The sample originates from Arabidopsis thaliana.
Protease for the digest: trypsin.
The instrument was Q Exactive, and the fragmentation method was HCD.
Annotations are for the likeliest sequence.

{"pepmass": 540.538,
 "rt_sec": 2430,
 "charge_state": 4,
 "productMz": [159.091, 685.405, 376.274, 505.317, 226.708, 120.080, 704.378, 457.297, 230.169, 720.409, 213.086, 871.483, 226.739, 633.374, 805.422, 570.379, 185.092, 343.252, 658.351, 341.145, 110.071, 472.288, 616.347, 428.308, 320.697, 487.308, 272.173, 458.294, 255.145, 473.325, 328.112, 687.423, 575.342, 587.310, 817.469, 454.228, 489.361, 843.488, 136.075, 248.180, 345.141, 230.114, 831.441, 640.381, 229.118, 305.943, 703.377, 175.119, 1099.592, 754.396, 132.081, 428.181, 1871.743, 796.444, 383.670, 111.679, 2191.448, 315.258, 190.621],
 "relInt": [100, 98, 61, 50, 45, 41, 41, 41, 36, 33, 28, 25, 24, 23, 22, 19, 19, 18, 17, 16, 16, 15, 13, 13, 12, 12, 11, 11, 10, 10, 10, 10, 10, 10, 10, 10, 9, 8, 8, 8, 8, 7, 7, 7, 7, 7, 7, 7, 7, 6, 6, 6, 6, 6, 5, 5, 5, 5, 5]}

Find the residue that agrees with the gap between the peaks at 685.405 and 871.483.
A difference of 186.078 is observed; it matches tryptophan (W), residue mass 186.079.

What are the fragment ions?
y1 +K[TMT6plex]	376.274
y2 +E	505.317
y3 +Q	633.374
y4 +S	720.409
b1 +[TMT6plex]-L	343.252
b2 +N	457.297
b3 +L	570.379
b4 +D	685.405
b5 +W	871.483
b7 +ID	1099.592
y2-H2O	487.308
y3-NH3	616.347
y4-NH3	703.377
y5-NH3	831.441
a1	315.258
a5	843.488
int DP-CO	185.092
int DP	213.086
int LD	229.118
int DPD	328.112
int PDQ	341.145
int SQE	345.141
int PDQS	428.181
imm W	159.091
tag ion	230.169
b2 iso1	458.294

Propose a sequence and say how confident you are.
{"[TMT6plex]-LNLDWIDPDQSQEK[TMT6plex]": "99%"}